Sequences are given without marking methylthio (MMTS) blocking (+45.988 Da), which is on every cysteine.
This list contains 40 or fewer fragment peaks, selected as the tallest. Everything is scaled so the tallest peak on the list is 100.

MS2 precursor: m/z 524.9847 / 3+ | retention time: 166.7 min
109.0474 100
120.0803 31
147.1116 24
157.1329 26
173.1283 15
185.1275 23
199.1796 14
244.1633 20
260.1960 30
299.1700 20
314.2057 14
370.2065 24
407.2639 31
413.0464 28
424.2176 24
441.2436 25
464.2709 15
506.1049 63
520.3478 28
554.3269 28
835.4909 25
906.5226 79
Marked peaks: imm. F at 120.0803, y1 at 147.1116, a2 at 157.1329, b2 at 185.1275, y2 at 260.1960, int(ALN) at 299.1700, int(SLI) at 314.2057, int(AALN) at 370.2065, y3 at 407.2639, y4 at 520.3478, b6 at 554.3269, y7 at 835.4909, y8 at 906.5226
Best match: LAALNALADSLIFIK
Certainty: firm
Precursor mass error: +2.3 ppm | Bond coverage: 8 of 14 | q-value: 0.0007

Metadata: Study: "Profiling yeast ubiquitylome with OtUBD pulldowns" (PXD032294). Taxon: Saccharomyces cerevisiae. Conditions of this sample: material: whole cell lysate, affinity pulldown eluate; medium: YPD; time: mid-exponential phase. The sample was digested using trypsin. Measured on Q Exactive.